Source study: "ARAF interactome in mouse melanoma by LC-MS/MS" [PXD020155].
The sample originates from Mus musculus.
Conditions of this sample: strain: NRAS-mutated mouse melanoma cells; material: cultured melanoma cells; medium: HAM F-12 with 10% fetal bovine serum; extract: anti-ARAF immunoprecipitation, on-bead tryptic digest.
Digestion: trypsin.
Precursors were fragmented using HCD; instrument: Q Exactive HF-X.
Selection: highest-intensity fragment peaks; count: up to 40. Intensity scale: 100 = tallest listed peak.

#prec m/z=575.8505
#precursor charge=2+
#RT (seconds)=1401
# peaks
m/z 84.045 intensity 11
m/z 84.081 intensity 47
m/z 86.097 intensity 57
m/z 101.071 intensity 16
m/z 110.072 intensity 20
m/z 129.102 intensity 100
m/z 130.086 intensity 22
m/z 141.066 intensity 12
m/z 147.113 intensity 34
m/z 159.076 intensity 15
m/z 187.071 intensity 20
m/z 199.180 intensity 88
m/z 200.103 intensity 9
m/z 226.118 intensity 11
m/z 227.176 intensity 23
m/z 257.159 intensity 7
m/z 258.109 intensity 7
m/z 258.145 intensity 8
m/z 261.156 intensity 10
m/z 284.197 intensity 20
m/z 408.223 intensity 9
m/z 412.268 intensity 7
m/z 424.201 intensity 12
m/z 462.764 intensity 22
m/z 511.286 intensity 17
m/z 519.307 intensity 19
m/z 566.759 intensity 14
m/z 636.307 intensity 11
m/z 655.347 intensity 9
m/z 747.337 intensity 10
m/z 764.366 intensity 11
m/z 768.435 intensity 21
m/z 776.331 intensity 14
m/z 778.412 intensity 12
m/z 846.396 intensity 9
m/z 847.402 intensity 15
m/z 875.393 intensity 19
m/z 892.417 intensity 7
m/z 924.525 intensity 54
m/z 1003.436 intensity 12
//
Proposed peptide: IIGVINEHKK
Estimated confidence: 0.99
Modified residues: none | Monoisotopic mass: 1149.6870 Da | Share of listed intensity explained: 66% | Cleavages seen: 7 of 9 | Protein match: ATP-dependent RNA helicase DHX29 (Dhx29, Q6PGC1) | Observed mass: 1149.686 Da | Order taken from the database: N6-E7, H8-K9
Interpreted peaks:
mz,ion
129.102,y1-H2O
199.180,a2
86.097,imm L/I
924.525,y8
84.081,imm K-NH3
147.113,y1
227.176,b2
462.764,y8^2
130.086,y1-NH3
768.435,y6
284.197,b3
110.072,imm H
519.307,y9^2
84.045,imm E-H2O
655.347,y5
412.268,y3